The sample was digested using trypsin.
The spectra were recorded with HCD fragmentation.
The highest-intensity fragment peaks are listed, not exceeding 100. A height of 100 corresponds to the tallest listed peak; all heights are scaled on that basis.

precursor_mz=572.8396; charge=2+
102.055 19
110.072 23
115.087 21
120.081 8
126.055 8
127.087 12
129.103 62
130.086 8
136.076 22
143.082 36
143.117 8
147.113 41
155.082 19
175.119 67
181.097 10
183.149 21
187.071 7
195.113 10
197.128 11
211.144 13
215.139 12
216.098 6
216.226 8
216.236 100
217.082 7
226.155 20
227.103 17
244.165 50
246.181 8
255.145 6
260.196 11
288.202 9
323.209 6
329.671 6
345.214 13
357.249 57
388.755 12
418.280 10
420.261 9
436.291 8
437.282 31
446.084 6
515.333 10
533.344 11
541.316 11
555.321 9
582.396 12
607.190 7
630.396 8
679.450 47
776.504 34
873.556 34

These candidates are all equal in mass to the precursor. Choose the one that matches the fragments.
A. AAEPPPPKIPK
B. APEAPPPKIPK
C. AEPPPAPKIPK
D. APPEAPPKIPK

Option A, AAEPPPPKIPK. b and y ion matches: 10 for A, 7 for B, 4 for C and 5 for D.

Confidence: secure, 99%
Fragment ions: 102.055 [imm E]; 115.087 [a2]; 129.103 [y1-H2O]; 130.086 [y1-NH3]; 143.082 [b2]; 147.113 [y1]; 226.155 [y2-H2O]; 244.165 [y2]; 323.209 [internal PPK]; 357.249 [y3]; 388.755 [y7^2]; 420.261 [internal PPPK]; 436.291 [internal PPKI]; 437.282 [y8^2]; 533.344 [internal PPPKI]; 582.396 [y5]; 630.396 [internal PPPPKI]; 679.450 [y6]; 776.504 [y7]; 873.556 [y8]